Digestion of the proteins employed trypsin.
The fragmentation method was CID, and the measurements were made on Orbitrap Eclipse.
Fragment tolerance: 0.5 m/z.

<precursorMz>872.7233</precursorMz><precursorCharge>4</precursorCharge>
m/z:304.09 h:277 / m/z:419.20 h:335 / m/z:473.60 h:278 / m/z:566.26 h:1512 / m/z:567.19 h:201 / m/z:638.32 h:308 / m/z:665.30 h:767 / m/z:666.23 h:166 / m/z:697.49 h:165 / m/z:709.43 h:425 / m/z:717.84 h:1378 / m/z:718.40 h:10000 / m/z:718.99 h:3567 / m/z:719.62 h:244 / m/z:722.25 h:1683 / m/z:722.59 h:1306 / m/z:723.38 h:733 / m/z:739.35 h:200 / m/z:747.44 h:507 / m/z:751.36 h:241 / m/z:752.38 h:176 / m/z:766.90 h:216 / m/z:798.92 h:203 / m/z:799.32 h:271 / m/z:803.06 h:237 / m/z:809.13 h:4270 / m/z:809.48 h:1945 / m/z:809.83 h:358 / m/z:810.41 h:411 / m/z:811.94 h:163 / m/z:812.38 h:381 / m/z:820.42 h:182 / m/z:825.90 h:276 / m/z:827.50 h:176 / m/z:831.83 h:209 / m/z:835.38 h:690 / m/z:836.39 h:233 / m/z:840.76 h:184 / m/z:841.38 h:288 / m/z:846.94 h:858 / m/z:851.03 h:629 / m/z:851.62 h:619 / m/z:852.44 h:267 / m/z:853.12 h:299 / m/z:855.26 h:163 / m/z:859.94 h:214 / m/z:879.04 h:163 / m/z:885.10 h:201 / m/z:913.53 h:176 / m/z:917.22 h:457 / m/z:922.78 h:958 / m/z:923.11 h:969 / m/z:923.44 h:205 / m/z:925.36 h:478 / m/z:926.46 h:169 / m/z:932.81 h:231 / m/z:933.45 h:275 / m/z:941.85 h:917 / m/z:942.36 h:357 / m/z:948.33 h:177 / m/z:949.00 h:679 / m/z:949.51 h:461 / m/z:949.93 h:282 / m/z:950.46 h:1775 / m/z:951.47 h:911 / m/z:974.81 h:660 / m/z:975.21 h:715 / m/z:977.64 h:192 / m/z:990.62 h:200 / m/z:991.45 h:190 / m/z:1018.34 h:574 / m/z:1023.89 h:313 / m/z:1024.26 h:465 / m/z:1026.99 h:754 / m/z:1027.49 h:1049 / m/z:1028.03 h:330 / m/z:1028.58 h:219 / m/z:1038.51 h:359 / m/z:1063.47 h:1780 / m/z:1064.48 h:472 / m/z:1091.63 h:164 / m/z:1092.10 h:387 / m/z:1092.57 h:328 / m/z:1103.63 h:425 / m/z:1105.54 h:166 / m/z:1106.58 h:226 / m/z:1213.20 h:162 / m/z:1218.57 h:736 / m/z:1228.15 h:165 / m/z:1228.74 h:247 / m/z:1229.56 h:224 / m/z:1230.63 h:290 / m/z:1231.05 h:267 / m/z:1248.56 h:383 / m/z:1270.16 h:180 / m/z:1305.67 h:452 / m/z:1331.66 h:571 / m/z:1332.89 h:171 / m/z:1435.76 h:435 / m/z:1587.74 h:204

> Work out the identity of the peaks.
[(304.09, "y2 +ER"), (419.20, "y3 +D"), (566.26, "y4 +F"), (665.30, "y5 +V"), (722.25, "y6 +G"), (835.38, "y7 +I"), (950.46, "y8 +D"), (1063.47, "y9 +L"), (1248.56, "y11 +NA"), (1305.67, "y12 +G"), (717.84, "y13(2+) +Q"), (831.83, "y16(2+) +AGT"), (1027.49, "y20(2+)"), (638.32, "b3 +[+304.2071]-VAY"), (739.35, "b4 +T"), (1435.76, "b7 +YTK[+304.2071]"), (718.40, "b7(2+)"), (766.90, "b8(2+) +P"), (949.00, "b12(2+)"), (1092.10, "b15(2+) +GTQ"), (933.45, "y8-17"), (1230.63, "y11-18"), (567.19, "y4 isotope"), (666.23, "y5 isotope"), (836.39, "y7 isotope"), (951.47, "y8 isotope"), (1064.48, "y9 isotope")]

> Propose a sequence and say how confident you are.
[+304.2071]-VAYTYTK[+304.2071]PPVPAGTQGNALDIGVFDER
Confidence in the match: 99%